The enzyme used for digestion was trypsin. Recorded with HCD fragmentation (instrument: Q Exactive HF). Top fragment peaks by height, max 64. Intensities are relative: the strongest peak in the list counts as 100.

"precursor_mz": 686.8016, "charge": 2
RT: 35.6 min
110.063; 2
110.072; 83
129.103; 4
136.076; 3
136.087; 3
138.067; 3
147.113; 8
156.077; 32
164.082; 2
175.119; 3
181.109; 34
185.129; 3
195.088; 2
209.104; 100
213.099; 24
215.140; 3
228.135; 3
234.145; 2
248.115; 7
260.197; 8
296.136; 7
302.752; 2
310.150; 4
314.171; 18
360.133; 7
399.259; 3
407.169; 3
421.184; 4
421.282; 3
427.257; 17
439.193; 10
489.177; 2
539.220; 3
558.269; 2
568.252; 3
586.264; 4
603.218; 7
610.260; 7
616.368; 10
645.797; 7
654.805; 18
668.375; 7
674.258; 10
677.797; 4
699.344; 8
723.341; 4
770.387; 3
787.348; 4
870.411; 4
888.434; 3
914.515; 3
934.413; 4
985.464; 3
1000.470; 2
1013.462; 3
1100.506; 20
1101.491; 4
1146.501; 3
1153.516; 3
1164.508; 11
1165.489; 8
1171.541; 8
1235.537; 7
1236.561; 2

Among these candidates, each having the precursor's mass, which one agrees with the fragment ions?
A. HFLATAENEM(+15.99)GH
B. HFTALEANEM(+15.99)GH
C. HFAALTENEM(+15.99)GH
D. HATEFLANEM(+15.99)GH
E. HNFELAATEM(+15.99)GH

(D)
b and y ions matched to peaks: 8 for A, 10 for B, 8 for C, 17 for D and 6 for E.

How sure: 0.99
What each peak is:
- 110.072: imm(H)
- 138.067: y(1)-H2O
- 156.077: y(1)
- 181.109: a(2)
- 185.129: int(LA)
- 195.088: y(2)-H2O
- 209.104: b(2)
- 213.099: y(2)
- 296.136: y(3)-CH4SO
- 310.150: b(3)
- 360.133: y(3)
- 421.184: b(4)-H2O
- 439.193: b(4)
- 489.177: y(4)
- 539.220: y(5)-CH4SO
- 558.269: a(5)
- 568.252: b(5)-H2O
- 586.264: b(5)
- 603.218: y(5)
- 610.260: y(6)-CH4SO
- 654.805: parent-CH4SO^2
- 674.258: y(6)
- 677.797: parent-H2O^2
- 699.344: b(6)
- 723.341: y(7)-CH4SO
- 770.387: b(7)
- 787.348: y(7)
- 870.411: y(8)-CH4SO
- 934.413: y(8)
- 1013.462: b(9)
- 1100.506: y(10)-CH4SO
- 1146.501: y(10)-H2O
- 1164.508: y(10)
- 1171.541: y(11)-CH4SO
- 1235.537: y(11)